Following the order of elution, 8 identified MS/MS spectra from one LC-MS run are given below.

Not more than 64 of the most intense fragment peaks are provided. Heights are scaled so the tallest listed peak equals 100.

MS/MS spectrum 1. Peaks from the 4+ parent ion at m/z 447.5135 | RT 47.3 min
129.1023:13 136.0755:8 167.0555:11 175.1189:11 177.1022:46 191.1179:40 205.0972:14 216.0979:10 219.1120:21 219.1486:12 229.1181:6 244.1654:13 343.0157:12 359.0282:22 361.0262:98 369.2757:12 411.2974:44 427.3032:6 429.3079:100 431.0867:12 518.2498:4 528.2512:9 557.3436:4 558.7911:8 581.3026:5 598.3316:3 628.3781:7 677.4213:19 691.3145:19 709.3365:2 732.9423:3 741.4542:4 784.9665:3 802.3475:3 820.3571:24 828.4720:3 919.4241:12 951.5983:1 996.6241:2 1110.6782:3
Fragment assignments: 244.1654 (y2); 557.3436 (y5); 628.3781 (y6); 741.4542 (y7); 951.5983 (y9); 677.4213 (y12^2); 784.9665 (y14^2); 219.1120 (b2); 129.1023 (y1-H2O); 732.9423 (y13-NH3^2); 191.1179 (a2)
ID: AFSQFVRPLIAAKNPK
Estimated confidence: 0.90
Calculated mass: 1786.0254 Da | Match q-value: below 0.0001 | Protein match: Chromodomain-helicase-DNA-binding protein 4 (Chd4, Q6PDQ2) | Residues: 173-188 | Protein's organism: Mus musculus | Neutral mass: 1786.025 Da | Residues whose order the peaks leave open: A1-F2, S3-Q4, F5-R7, P8-L9, A12-N14, P15-K16

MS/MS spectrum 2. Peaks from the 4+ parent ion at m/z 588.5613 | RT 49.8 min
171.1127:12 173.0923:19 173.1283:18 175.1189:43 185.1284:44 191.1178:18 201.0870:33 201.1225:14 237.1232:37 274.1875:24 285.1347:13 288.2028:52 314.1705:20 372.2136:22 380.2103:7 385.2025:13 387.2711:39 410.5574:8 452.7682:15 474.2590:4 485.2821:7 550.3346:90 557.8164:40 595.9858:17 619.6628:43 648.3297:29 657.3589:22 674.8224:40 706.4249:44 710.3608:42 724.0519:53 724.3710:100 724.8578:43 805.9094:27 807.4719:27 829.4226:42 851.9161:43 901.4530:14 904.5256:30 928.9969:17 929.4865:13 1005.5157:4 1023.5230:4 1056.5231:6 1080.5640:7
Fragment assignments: 175.1189 (y1); 274.1875 (y2); 387.2711 (y3); 550.3346 (y4); 706.4249 (y6); 807.4719 (y7); 904.5256 (y8); 452.7682 (y8^2); 201.1225 (b2); 674.8224 (b11^2); 851.9161 (b15^2); 901.4530 (b16^2); 173.1283 (a2); 285.1347 (HF internal)
ID: LSYTGRDDRHFVPTGVYIVR
Estimated confidence: 0.99
Calculated mass: 2350.2182 Da | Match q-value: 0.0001 | Protein match: Cap-specific mRNA (nucleoside-2'-O-)-methyltransferase 1 (Cmtr1, Q9DBC3) | Residues: 732-751 | Protein's organism: Mus musculus | Neutral mass: 2350.216 Da | Residues whose order the peaks leave open: L1-S2, Y3-F11

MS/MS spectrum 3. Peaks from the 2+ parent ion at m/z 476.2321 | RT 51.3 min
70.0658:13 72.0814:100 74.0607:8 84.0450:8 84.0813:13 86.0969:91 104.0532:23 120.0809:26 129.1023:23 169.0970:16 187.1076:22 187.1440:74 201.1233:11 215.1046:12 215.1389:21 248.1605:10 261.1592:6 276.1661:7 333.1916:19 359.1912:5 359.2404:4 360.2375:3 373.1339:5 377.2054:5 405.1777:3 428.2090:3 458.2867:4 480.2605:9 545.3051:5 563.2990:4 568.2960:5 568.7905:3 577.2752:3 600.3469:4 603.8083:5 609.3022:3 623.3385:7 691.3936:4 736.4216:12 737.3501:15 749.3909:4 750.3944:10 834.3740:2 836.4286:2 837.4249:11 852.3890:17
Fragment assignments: 333.1916 (y2); 480.2605 (y3); 609.3022 (y4); 852.3890 (y7); 215.1046 (b2); 129.1023 (y1-H2O); 834.3740 (y7-H2O); 187.1076 (a2); 373.1339 (DGAE internal); 405.1777 (GAEF internal); 72.0814 (imm. V); 84.0450 (imm. E-H2O); 84.0813 (imm. K-NH3); 120.0809 (imm. F)
ID: VDGAEFWK
Estimated confidence: 0.99
Calculated mass: 950.4498 Da | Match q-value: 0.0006 | Protein match: Chromodomain-helicase-DNA-binding protein 1 (Chd1, P40201) | Residues: 81-88 | Protein's organism: Mus musculus | Neutral mass: 950.450 Da | Residues whose order the peaks leave open: G3-A4, W7-K8

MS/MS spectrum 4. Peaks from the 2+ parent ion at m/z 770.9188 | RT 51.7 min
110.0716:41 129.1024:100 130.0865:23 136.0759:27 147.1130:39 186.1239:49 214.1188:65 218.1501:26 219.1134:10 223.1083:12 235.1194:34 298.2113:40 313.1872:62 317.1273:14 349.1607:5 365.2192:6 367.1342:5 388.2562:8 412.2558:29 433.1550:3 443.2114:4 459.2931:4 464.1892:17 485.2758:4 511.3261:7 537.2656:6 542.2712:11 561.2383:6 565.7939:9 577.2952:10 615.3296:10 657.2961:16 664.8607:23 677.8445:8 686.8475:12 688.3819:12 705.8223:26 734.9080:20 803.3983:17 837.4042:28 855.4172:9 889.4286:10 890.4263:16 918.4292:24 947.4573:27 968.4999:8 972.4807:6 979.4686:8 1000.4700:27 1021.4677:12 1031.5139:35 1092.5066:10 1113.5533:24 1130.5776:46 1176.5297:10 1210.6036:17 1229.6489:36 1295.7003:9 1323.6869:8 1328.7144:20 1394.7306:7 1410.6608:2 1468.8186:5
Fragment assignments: 147.1130 (y1); 218.1501 (y2); 388.2562 (y4); 459.2931 (y5); 855.4172 (b6); 968.4999 (b7); 577.2952 (b9^2); 1210.6036 (b10); 1323.6869 (b11); 1394.7306 (b12); 129.1024 (y1-H2O); 130.0865 (y1-NH3); 837.4042 (b6-H2O); 1295.7003 (a11); 136.0759 (imm. Y)
ID: RLYQYMLNAGLAK
Estimated confidence: 0.99
Calculated mass: 1539.8232 Da | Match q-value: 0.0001 | Protein match: General transcription factor 3C polypeptide 1 (Gtf3c1, Q8K284) | Residues: 292-304 | Protein's organism: Mus musculus | Neutral mass: 1539.823 Da | Residues whose order the peaks leave open: R1-M6
Likely co-fragmented peptide: RQQEVETELKMWDPHNDPNAQGDAFK, charge 4, m/z 771.61; its peaks: 365.2192 (y3); 537.2656 (y5); 542.2712 (b4); 947.4573 (y9); 1000.4700 (b8); 1113.5533 (b9); 1176.5297 (y11)

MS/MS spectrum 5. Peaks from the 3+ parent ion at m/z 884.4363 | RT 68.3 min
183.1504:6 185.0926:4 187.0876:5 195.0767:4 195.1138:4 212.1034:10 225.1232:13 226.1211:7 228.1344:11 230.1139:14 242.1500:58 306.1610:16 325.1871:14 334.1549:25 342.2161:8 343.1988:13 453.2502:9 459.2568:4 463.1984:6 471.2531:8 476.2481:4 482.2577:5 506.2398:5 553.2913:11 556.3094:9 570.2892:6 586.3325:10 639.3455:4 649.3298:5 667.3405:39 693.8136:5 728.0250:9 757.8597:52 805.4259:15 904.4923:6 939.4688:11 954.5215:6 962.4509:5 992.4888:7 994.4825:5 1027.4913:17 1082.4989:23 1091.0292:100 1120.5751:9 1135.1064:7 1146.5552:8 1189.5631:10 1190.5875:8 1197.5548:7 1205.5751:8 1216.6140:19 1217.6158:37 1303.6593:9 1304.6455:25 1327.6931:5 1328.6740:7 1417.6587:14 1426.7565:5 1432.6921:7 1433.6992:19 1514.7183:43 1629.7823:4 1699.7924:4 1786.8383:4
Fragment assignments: 553.2913 (y4); 939.4688 (y8); 1189.5631 (y10); 1417.6587 (y12); 1514.7183 (y13); 757.8597 (y13^2); 1699.7924 (y15); 1786.8383 (y16); 1091.0292 (y20^2); 1205.5751 (y22^2); 242.1500 (b2); 343.1988 (b3); 471.2531 (b4); 1082.4989 (y20-NH3^2); 1146.5552 (y21-NH3^2); 225.1232 (b2-NH3); 325.1871 (b3-H2O); 453.2502 (b4-H2O); 992.4888 (b10-NH3); 1120.5751 (b11-NH3); 1216.6140 (b12-H2O); 1217.6158 (b12-NH3); 185.0926 (PS internal); 195.1138 (PP internal); 212.1034 (QT-H2O internal); 230.1139 (QT internal); 482.2577 (PPSLS internal); 570.2892 (PSLSGQ internal)
ID: LQTQPPSLSGQPPMYSGTLDCFRK
Estimated confidence: 0.90
Calculated mass: 2650.2883 Da | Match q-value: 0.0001 | Protein match: Mitochondrial carnitine/acylcarnitine carrier protein (Slc25a20, Q9Z2Z6) | Residues: 38-61 | Protein's organism: Mus musculus | Neutral mass: 2650.287 Da | Residues whose order the peaks leave open: L1-Q2, P5-L8, G10-Q11, P13-M14, Y15-S16, G17-D20, C21-K24

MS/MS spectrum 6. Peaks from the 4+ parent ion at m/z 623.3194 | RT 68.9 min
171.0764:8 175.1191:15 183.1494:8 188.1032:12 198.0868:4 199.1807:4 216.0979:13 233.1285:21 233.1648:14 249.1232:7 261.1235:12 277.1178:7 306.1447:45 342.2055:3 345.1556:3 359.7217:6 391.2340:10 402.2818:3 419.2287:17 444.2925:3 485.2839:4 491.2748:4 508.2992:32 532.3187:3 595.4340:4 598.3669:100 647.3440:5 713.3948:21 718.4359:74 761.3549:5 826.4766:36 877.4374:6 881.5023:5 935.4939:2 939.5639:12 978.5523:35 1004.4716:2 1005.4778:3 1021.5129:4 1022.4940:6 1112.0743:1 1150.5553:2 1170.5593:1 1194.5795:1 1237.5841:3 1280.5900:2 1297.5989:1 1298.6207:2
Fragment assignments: 175.1191 (y1); 508.2992 (y4); 718.4359 (y6); 359.7217 (y6^2); 881.5023 (y7); 978.5523 (y8); 216.0979 (b2); 1237.5841 (b10); 491.2748 (y4-NH3); 198.0868 (b2-H2O); 345.1556 (b3-H2O); 188.1032 (a2)
ID: NTFEFLKENNFQPYPLPHVR
Estimated confidence: 0.90
Calculated mass: 2489.2492 Da | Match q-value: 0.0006 | Protein match: Dual specificity protein kinase CLK3 (Clk3, O35492) | Residues: 242-261 | Protein's organism: Mus musculus | Neutral mass: 2489.248 Da | Residues whose order the peaks leave open: N1-T2, F3-N10, F11-Q12, P15-L16, P17-V19

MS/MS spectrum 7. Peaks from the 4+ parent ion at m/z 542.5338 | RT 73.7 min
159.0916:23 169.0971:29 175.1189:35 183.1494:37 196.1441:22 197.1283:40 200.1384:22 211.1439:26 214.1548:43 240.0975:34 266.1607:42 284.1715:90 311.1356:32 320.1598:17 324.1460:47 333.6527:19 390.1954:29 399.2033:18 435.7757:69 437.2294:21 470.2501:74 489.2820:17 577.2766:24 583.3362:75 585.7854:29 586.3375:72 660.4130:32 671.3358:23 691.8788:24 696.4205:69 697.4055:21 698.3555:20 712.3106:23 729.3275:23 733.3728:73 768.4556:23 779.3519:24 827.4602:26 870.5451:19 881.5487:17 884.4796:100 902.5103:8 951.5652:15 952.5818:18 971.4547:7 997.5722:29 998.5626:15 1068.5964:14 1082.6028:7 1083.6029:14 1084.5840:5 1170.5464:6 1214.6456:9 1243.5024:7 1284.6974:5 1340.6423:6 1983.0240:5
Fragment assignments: 284.1715 (y2); 470.2501 (y3); 583.3362 (y4); 696.4205 (y5); 827.4602 (y6); 884.4796 (y7); 997.5722 (y8); 1068.5964 (y9); 729.3275 (b6); 971.4547 (b8); 1170.5464 (b10); 585.7854 (b10^2); 1340.6423 (b12); 266.1607 (y2-H2O); 712.3106 (b6-NH3); 577.2766 (b10-NH3^2); 437.2294 (LWH internal); 159.0916 (imm. W)
ID: EKHGYNIEQALGMLLWHK
Estimated confidence: 0.99
Calculated mass: 2166.1044 Da | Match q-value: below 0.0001 | Protein match: REST corepressor 2 (Rcor2, Q8C796) | Residues: 98-115 | Protein's organism: Mus musculus | Neutral mass: 2166.106 Da | Residues whose order the peaks leave open: E1-N6, I7-E8, H17-K18

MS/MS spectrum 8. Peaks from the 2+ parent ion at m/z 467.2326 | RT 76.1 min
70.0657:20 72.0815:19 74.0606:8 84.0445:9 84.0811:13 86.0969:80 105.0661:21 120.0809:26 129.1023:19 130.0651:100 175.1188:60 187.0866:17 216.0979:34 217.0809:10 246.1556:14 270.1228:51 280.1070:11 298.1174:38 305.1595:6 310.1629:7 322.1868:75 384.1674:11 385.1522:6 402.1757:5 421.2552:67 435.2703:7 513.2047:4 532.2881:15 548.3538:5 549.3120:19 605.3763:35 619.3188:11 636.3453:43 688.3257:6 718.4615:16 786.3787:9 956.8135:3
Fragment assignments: 175.1188 (y1); 322.1868 (y2); 421.2552 (y3); 549.3120 (y4); 636.3453 (y5); 298.1174 (b2); 385.1522 (b3); 513.2047 (b4); 305.1595 (y2-NH3); 532.2881 (y4-NH3); 619.3188 (y5-NH3); 310.1629 (y5-NH3^2); 280.1070 (b2-H2O); 84.0445 (a1); 270.1228 (a2); 216.0979 (SQ internal); 384.1674 (WSQ-H2O internal); 402.1757 (WSQ internal); 72.0815 (imm. V); 120.0809 (imm. F)
ID: [-17.0265]-QWSQVFR
Estimated confidence: 0.99
Calculated mass: 932.4505 Da | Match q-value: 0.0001 | Protein match: LINE-1 type transposase domain-containing protein 1 (L1td1, Q587J6) | Residues: 219-225 | Protein's organism: Mus musculus | Neutral mass: 932.451 Da | Residues whose order the peaks leave open: Q1-W2

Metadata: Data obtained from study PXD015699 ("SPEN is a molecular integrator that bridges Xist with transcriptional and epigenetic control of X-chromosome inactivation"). The sample was sourced from Mus musculus. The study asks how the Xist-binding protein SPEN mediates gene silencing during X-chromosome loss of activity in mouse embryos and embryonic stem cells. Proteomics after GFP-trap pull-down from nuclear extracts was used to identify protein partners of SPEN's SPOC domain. Sample conditions: material: nuclear extract; extract: GFP-trap immunoprecipitate. The digest was prepared with trypsin. Fragmentation by HCD; spectra measured on Q Exactive HF-X.